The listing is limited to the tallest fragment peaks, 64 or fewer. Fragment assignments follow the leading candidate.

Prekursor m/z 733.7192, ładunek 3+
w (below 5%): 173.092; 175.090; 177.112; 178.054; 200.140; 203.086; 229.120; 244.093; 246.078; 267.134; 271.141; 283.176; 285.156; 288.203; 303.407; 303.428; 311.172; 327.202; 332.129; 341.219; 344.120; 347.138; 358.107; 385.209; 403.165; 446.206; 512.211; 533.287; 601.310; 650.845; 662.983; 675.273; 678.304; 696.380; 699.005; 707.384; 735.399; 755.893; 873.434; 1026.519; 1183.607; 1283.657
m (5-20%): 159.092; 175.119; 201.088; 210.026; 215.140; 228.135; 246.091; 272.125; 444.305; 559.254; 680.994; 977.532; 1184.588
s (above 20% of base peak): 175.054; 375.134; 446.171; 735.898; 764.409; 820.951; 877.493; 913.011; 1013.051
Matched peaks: 175.12 (y1 +R); 288.20 (y2 +I); 444.31 (y3 +R); 873.43 (y7); 601.31 (y11++); 650.85 (y12++ +V); 707.38 (y13++ +L); 735.90 (y14++ +G); 764.41 (y15++ +G); 820.95 (y16++ +I); 877.49 (y17++ +L); 913.01 (y18++ +A); 977.53 (y19++ +E); 1013.05 (y20++ +A); 175.05 (b1 +[+43.0058]-M); 246.09 (b2 +A); 375.13 (b3 +E); 446.17 (b4 +A); 559.25 (b5 +L); 696.38 (y6-NH3); 1026.52 (y9-NH3); 1183.61 (y11-H2O); 1184.59 (y11-NH3); 1283.66 (y12-NH3); 755.89 (y15-NH3++); 347.14 (a3); 173.09 (int(AE-CO)); 201.09 (int(AE)); 228.14 (int(IGG)); 272.13 (int(AEA)); 327.20 (int(GGLV)); 341.22 (int(LIGG)); 385.21 (int(AEAL))
Likeliest peptide: [+43.0058]-MAEALIGGLVSAGLC[+57.0215]GPDRIR
P(correct): 0.90
Modifications: carbamylation on the N-terminus and carbamidomethylation on C15
Elemental formula: C92H159N29O29S2
Theoretical neutral mass: 2198.1300 Da
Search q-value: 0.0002
Residues whose order the peaks leave open: S11-L14, C15-D18

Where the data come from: The biological material was derived from Candidatus Nitrospira inopinata. Proteins were digested with trypsin. The fragmentation method was HCD, and the measurements were made on Q Exactive HF.